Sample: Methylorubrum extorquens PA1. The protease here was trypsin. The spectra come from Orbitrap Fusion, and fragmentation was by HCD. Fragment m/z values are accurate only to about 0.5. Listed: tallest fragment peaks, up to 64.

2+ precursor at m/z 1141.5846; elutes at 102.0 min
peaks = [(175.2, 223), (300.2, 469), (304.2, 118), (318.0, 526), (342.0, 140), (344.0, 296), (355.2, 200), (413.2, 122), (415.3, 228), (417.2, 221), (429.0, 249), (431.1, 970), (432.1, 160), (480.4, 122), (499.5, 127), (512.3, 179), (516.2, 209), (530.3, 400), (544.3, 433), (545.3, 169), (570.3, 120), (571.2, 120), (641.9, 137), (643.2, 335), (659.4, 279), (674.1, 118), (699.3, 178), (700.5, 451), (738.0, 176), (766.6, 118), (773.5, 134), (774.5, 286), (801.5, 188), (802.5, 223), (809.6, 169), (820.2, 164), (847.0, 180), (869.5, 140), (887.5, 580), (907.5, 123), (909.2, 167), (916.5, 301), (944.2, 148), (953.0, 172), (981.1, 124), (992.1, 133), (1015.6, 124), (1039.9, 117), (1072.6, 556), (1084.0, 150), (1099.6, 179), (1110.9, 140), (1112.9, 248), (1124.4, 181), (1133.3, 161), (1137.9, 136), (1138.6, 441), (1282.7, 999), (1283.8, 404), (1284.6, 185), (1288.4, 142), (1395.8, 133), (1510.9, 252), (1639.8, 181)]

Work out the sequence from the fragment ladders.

The 2+ precursor ion, m/z 1141.5846, has neutral mass 2281.155 Da.

y ladder (C-terminus first), start = water + proton (19.018):
y1 175.2: +156.2 = R
y2 304.2: +129.0 = E
y3 417.2: +113.0 = L/I
y 700.5: +283.3 = maybe P + W; order not shown
y 801.5: +101.0 = T
y 916.5: +115.0 = D
y 1015.6: +99.1 = V
y 1072.6: +57.0 = G
y 1282.7: +210.1 = maybe L/I + P; order not shown
y 1395.8: +113.1 = L/I
y 1510.9: +115.1 = D
y 1639.8: +128.9 = E
Taking the last y ion from MH+ leaves 642.4 = a stretch that the mass alone does not identify

b ladder from the N-terminus, baseline proton = 1.007:
b 300.2: +299.2 = maybe L/I + W; order not shown
b 431.1: +130.9 = M
b 544.3: +113.2 = L/I
b 643.2: +98.9 = V
b 887.5: +244.3 = maybe D + E, or F + P, or L/I + M, or M(+15.99) + P; order not shown

These singly charged ions give only part of the sequence: [gap 299.2]MLVEDL[gap 210.1]GVDT[gap 283.3]LER. Any L could be I.

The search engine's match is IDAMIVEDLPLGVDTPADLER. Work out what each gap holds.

299.2 Da is IDA, whose residues add up to 299.148.
210.1 Da is PL, whose residues add up to 210.137.
283.3 Da is PAD, whose residues add up to 283.117.
The peptide's calculated mass is 2281.151 Da.

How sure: very strong, 99%
Annotated peaks: [(175.2, "y1"), (304.2, "y2"), (417.2, "y3"), (700.5, "y6"), (801.5, "y7"), (916.5, "y8"), (1015.6, "y9"), (1072.6, "y10"), (1282.7, "y12"), (641.9, "y12^2"), (1395.8, "y13"), (1510.9, "y14"), (1639.8, "y15"), (992.1, "y18^2"), (300.2, "b3"), (431.1, "b4"), (544.3, "b5"), (643.2, "b6"), (887.5, "b8"), (413.2, "b4-18"), (869.5, "b8-18"), (432.1, "b4 isotope"), (545.3, "b5 isotope"), (1283.8, "y12 isotope")]